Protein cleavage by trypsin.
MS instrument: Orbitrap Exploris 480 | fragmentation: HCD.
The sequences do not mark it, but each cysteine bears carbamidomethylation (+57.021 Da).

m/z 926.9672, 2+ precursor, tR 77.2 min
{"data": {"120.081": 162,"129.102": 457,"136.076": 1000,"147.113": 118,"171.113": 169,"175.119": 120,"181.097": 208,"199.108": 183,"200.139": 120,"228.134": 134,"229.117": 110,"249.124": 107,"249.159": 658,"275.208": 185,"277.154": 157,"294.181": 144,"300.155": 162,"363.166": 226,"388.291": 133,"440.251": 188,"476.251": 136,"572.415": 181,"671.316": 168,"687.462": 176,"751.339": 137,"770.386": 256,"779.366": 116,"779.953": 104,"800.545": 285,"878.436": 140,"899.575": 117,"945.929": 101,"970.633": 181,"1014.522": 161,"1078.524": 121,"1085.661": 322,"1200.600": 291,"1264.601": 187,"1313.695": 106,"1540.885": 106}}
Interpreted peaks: 175.119 (y1 +R), 751.339 (y7), 1078.524 (y10 +DVI), 1264.601 (y11 +W), 249.124 (b2 +TF), 363.166 (b3 +N), 476.251 (b4 +L), 1014.522 (y10-CH4SO), 1200.600 (y11-CH4SO), 1313.695 (y12-CH4SO), 120.081 (Imm-F)
Top candidate: TFNLLWDVIGSEVGM[Oxidation]R
Confidence: fairly confident, 90%
Could also be: none
Modified residues: oxidation on M15
Calculated mass: 1851.9189 Da
Precursor error: +0.5 ppm
Backbone bonds with an ion: 7 of 15
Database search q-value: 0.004